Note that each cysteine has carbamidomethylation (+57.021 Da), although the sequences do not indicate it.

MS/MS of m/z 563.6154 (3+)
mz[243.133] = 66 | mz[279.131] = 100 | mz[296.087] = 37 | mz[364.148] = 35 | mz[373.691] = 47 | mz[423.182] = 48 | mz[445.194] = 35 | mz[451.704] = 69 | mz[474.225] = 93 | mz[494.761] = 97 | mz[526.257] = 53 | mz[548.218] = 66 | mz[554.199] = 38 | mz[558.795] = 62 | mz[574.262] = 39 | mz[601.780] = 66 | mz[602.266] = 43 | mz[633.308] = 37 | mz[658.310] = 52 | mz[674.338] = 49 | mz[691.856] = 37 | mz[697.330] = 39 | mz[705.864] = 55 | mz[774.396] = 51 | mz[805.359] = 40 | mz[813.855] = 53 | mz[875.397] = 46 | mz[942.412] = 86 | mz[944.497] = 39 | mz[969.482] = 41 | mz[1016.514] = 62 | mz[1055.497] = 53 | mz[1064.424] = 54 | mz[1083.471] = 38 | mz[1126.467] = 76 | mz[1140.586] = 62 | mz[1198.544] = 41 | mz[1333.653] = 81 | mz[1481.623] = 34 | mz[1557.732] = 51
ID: IEILHGSEHVAHSPY (prob. 60%)
Peak labels: 279.131 is y2, 1333.653 is y12, 601.780 is y11-H2O^2, 243.133 is b2, 1016.514 is b9, 705.864 is b13^2, 658.310 is y12-H2O^2, 1557.732 is y14-H2O, 574.262 is y5, 1083.471 is y10

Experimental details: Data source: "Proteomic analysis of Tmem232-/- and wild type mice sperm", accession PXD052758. The biological material was derived from Mus musculus. Sample conditions: material: sperm from caudal epididymis; time: 8 weeks old; multiplexed genotypes: Tmem232 knockout and wild type. The protease used was trypsin. The measurements were made on timsTOF Pro. Multiply charged fragments may be listed at their singly charged m/z, since the data were charge-deconvoluted.